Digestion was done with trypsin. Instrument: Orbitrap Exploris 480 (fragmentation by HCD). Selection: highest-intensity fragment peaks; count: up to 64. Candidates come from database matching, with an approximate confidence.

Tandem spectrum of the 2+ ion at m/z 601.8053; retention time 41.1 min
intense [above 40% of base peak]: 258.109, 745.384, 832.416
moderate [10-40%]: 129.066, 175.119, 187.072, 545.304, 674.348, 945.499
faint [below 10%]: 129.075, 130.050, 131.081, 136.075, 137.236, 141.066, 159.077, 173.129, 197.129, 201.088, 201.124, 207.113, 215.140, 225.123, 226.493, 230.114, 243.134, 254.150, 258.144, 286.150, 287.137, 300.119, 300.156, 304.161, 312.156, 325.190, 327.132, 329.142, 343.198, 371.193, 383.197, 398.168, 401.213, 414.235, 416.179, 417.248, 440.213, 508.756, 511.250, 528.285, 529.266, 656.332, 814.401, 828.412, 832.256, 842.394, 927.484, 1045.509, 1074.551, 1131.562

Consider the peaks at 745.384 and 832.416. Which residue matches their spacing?
The observed gap, 87.032, agrees with the residue mass of serine (S), 87.032.

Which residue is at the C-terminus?
R = arginine.

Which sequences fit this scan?
AGELSAEQLER
Match probability: 0.99

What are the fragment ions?
b2 at 129.066, int(SA-CO) at 131.081, int(SA-H2O) at 141.066, int(SA) at 159.077, int(LS-CO) at 173.129, y1 at 175.119, int(GE) at 187.072, int(AE) at 201.088, int(LS) at 201.124, int(EL-CO) at 215.140, int(EL-H2O) at 225.123, a3 at 230.114, int(EL) at 243.134, b3 at 258.109, y2-H2O at 286.150, y2-NH3 at 287.137, int(GEL) at 300.156, y2 at 304.161, a4 at 343.198, b4 at 371.193, int(SAEQ) at 416.179, y3 at 417.248, b5-H2O at 440.213, b6-H2O at 511.250, b6 at 529.266, y4 at 545.304, y5-H2O at 656.332, y5 at 674.348, y6 at 745.384, y7-H2O at 814.401, y7 at 832.416, y8-H2O at 927.484, y8 at 945.499, y9 at 1074.551, y10 at 1131.562

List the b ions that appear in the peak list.
b2, b3, b4 and b6.

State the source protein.
Ribosomal 40S subunit protein S18B (RPS18, A0ABP0BFE0, Sporothrix eucalyptigena), residues 58 to 68; it is shared, with other genes numbering 2.